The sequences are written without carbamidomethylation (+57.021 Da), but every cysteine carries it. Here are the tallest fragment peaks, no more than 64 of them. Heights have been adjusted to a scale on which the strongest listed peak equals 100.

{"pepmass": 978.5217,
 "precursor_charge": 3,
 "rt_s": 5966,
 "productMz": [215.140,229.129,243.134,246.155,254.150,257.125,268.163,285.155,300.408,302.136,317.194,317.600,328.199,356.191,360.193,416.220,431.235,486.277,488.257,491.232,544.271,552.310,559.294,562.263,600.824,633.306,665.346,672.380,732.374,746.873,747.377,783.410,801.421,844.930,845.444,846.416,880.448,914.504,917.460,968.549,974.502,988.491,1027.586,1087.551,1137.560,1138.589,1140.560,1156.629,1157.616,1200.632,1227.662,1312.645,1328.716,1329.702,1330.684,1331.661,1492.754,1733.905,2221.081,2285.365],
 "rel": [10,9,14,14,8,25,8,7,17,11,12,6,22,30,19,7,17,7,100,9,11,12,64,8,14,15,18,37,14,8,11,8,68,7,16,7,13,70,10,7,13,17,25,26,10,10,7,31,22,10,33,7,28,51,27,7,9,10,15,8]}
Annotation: 488.257 y5 | 914.504 y9 | 801.421 y8 | 559.294 y6 | 1329.702 b14 | 672.380 y7 | 1227.662 y12 | 1156.629 y11 | 356.191 b5 | 1328.716 y13 | 1087.551 b12 | 1027.586 y10 | 257.125 int. NAA | 328.199 a5 | 360.193 int. PVY | 431.235 y4 | 988.491 b11 | 633.306 int. PVYMAA | 243.134 int. LE | 246.155 y2 | 552.310 b7 | 317.194 y3 | 302.136 int. TAE | 1733.905 y16 | 917.460 b10 | 1200.632 b13 | 215.140 int. LT | 491.232 int. PVYM | 1492.754 b15 | 229.129 y2-NH3 | 268.163 int. APV | 783.410 y8-H2O | 846.416 b9 | 285.155 b4
Peptide matches:
1. VGAGAPVYMAAVLEYLTAEILELAGNAAR [99%]
Chemical formula: C132H213N33O40S
Mass error: +2.2 ppm
Share of listed intensity explained: 74%
Bond coverage: 22 of 28

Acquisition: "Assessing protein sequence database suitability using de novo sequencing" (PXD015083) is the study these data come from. Sample conditions: organism: Leucoraja erinacea (little skate); material: ampullae of Lorenzini hydrogel; extract: tryptic digest, MCX solid phase extraction. The proteins were cleaved with trypsin. Fragment ions were generated by HCD.